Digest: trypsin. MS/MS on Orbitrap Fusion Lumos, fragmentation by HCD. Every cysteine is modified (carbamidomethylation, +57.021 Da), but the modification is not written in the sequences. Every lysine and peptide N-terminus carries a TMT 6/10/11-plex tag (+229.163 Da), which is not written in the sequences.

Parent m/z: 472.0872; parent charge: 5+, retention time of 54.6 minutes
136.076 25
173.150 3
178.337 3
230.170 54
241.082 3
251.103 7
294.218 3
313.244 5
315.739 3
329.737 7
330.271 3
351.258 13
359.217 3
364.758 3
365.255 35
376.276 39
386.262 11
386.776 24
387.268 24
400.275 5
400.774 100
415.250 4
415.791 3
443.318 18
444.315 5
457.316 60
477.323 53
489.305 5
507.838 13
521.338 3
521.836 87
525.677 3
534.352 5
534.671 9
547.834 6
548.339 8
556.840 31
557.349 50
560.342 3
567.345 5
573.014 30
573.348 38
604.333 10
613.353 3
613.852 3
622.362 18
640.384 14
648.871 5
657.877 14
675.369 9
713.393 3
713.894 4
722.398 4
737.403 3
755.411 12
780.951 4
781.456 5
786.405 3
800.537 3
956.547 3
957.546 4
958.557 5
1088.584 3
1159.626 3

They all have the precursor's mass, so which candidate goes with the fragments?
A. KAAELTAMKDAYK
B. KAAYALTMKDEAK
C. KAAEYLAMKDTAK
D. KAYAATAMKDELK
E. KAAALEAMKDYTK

(E)
Matches among the b and y ions: 4 for A, 4 for B, 4 for C, 3 for D and 18 for E.

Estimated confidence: confident
Annotated peaks:
ion	m/z
imm(Y)	136.076
intact tag	230.170
b1 2+	294.218
b2 2+	329.737
b3 2+	365.255
y1	376.276
b4 2+	400.774
b5 2+	457.316
y2	477.323
internal MK	489.305
b6 2+	521.836
b9 3+	534.671
y5-H2O 2+	547.834
y5-H2O 2+ M+1	548.339
y5 2+	556.840
b7 2+	557.349
internal AMK	560.342
b10 3+	573.014
b10 3+ M+1	573.348
internal MKD	604.333
y6-H2O 2+	613.353
y6-NH3 2+	613.852
y6 2+	622.362
y3	640.384
y7-H2O 2+	648.871
y7 2+	657.877
internal AMKD	675.369
y8-H2O 2+	713.393
y8-NH3 2+	713.894
y8 2+	722.398
y4-H2O	737.403
y4	755.411
b4	800.537